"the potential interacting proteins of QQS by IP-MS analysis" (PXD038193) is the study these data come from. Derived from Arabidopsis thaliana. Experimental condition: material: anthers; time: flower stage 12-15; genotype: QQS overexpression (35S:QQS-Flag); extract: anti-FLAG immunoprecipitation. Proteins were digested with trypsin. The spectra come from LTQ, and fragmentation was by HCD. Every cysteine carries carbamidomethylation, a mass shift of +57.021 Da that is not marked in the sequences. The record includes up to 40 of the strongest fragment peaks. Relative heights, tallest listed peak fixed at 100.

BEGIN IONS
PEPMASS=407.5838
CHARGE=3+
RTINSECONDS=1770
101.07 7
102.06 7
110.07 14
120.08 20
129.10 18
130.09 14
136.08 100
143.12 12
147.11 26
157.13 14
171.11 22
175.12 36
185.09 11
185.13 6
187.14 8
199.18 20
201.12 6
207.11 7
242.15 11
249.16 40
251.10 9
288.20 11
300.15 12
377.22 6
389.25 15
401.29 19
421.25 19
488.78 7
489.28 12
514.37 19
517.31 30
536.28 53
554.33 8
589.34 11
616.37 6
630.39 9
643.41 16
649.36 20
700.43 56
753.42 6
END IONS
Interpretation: ILQLHEIGAVK (good)
Elemental formula: C56H97N15O15; Calculated monoisotopic mass: 1219.7289 Da; Precursor mass error: +0.6 ppm; Intensity explained: 21%; Bonds covered: 4 of 10; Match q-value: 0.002; Measured neutral mass: 1219.730 Da; Order taken from the database: L2-L4, E6-V10
Peak identities:
* 101.07 = immonium Q
* 102.06 = immonium E
* 110.07 = immonium H
* 129.10 = y1-H2O+
* 130.09 = y1-NH3+
* 147.11 = y1+
* 199.18 = a2+
* 377.22 = y7++
* 488.78 = y9-H2O++
* 489.28 = y9-NH3++
* 554.33 = y10++
* 616.37 = y6+
* 753.42 = y7+